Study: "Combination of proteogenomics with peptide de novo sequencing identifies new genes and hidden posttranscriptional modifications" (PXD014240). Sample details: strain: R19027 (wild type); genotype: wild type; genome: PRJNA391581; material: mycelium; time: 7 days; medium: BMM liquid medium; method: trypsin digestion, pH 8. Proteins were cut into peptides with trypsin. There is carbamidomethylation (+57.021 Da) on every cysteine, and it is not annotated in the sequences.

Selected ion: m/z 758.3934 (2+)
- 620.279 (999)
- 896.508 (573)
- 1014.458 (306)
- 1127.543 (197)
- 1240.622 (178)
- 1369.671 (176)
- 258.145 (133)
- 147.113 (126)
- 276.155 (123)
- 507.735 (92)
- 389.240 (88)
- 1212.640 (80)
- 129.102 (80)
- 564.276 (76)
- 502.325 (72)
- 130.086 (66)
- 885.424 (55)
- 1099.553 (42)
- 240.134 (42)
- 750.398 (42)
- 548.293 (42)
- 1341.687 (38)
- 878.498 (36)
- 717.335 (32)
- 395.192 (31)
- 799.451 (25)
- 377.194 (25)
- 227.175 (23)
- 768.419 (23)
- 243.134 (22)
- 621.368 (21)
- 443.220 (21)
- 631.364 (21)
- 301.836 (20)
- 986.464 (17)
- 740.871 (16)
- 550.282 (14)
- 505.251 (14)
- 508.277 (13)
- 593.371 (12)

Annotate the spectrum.
y1-H2O 129.102; y1-NH3 130.086; y1 147.113; LL internal 227.175; EL internal 243.134; y2-H2O 258.145; y2 276.155; b3 377.194; y3 389.240; PPAE internal 395.192; b8 2+ 443.220; y4 502.325; b4 505.251; b9 2+ 507.735; PPAEL internal 508.277; b10 2+ 564.276; b5 620.279; y5 631.364; b6 717.335; y7 799.451; y8-H2O 878.498; b8 885.424; y8 896.508; a9 986.464; b9 1014.458; a10 1099.553; b10 1127.543; a11 1212.640; b11 1240.622; b12 1369.671

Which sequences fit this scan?
GYRQDPPAELLEK [firm]